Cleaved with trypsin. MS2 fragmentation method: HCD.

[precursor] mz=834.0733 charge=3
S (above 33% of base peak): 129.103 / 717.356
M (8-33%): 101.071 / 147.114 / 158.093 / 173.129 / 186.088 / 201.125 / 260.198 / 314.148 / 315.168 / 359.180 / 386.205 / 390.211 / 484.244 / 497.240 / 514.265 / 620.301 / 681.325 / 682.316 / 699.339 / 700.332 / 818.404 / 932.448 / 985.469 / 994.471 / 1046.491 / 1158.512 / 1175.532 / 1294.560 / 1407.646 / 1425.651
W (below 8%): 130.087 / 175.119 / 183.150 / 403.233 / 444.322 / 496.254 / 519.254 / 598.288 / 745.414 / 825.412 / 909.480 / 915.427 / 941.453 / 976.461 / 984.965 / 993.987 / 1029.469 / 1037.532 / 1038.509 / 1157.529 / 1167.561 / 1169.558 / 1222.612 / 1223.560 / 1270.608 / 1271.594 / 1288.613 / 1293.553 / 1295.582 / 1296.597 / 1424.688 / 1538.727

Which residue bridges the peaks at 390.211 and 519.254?
The step is 129.043; glutamate (E) has residue mass 129.043 and matches it.

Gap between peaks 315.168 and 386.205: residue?
The gap comes to 71.037. The residue that fits is alanine (A), residue mass 71.037.

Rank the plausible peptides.
SLNAQPLGTDNTIENNTPTETNR, 99%

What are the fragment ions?
717.356 = y6, 1175.532 = y10, 386.205 = b4, 315.168 = b3, 173.129 = a2, 1046.491 = y9, 818.404 = y7, 201.125 = b2, 932.448 = y8, 314.148 = int(NAQ), 186.088 = int(NA), 1158.512 = y10-NH3, 985.469 = y18-NH3^2, 699.339 = y6-H2O, 390.211 = y3, 359.180 = y6^2, 497.240 = b5-NH3, 514.265 = b5, 158.093 = y1-NH3, 101.071 = immonium Q, 700.332 = y6-NH3, 620.301 = y5, 484.244 = int(PLGTD), 984.965 = y18-H2O^2, 175.119 = y1, 1157.529 = y10-H2O, 1029.469 = y9-NH3, 519.254 = y4, 915.427 = y8-NH3, 1288.613 = y11, 1270.608 = y11-H2O, 496.254 = b5-H2O, 598.288 = int(PLGTDN), 1271.594 = y11-NH3

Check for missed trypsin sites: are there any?
It has none.